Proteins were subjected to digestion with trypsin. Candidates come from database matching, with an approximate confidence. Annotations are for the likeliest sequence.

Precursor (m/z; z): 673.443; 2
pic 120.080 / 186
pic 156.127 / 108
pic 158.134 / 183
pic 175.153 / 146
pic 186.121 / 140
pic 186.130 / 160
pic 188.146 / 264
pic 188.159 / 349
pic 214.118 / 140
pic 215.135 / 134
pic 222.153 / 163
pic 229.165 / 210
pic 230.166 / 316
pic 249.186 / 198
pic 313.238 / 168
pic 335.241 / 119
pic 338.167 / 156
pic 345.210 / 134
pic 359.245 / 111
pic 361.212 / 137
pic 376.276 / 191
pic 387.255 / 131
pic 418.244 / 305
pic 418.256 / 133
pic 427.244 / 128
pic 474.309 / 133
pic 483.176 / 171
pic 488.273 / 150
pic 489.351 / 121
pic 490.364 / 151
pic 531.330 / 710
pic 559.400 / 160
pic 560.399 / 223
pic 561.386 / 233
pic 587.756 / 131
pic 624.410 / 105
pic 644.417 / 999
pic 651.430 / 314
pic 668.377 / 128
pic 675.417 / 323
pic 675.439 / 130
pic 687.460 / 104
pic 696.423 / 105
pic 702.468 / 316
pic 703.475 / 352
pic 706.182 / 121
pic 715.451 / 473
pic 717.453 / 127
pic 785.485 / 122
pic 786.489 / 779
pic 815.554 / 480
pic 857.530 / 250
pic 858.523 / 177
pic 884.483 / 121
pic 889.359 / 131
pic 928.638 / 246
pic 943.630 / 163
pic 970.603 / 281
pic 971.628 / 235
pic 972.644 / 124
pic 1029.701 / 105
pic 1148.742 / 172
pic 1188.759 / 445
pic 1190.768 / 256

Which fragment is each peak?
- 644.417: b4
- 786.489: b6
- 531.330: b3
- 815.554: y6
- 715.451: b5
- 702.468: y5
- 418.244: b2
- 970.603: b8
- 857.530: b7
- 928.638: y7
- 560.399: y3
- 376.276: y1
- 214.118: internal AAA
- 489.351: y2
- 359.245: y1-NH3
- 1029.701: y8
- 687.460: a5

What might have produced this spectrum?
(tmt)-STLLAAALK(tmt) [confident, 99%]

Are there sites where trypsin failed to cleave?
Zero missed sites.

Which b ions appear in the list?
b2, b3, b4, b5, b6, b7 and b8.

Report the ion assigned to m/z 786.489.
For m/z 786.489, the assignment is b6: the first 6 residues (STLLAA), charge 1+.